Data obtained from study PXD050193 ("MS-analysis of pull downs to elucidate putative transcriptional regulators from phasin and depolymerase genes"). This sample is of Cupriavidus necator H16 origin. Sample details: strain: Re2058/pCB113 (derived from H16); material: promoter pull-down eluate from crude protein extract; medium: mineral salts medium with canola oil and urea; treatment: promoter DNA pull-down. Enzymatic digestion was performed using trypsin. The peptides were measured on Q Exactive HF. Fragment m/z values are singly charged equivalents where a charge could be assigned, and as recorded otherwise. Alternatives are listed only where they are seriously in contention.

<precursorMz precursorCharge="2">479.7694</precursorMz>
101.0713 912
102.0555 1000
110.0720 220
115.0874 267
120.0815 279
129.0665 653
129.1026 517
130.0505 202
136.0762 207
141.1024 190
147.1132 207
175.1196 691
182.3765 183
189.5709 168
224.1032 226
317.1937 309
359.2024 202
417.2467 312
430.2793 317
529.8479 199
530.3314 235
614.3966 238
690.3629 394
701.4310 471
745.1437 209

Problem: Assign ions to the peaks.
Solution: 175.12: y1 +R; 317.19: y3 +AA; 430.28: y4 +L; 614.40: y6 +AL; 701.43: y7 +S; 129.07: b2 +GA; 101.07: a2; 102.06: Imm-E

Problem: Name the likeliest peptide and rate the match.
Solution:
1. GAESALLAAR (99%)

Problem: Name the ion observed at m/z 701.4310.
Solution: m/z 701.4310 represents y7, namely the last 7 residues (SALLAAR), charge 1+.

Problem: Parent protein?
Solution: HlyD family efflux transporter periplasmic adaptor subunit (H16_A2297, Q0K9C8), residues 179 to 188.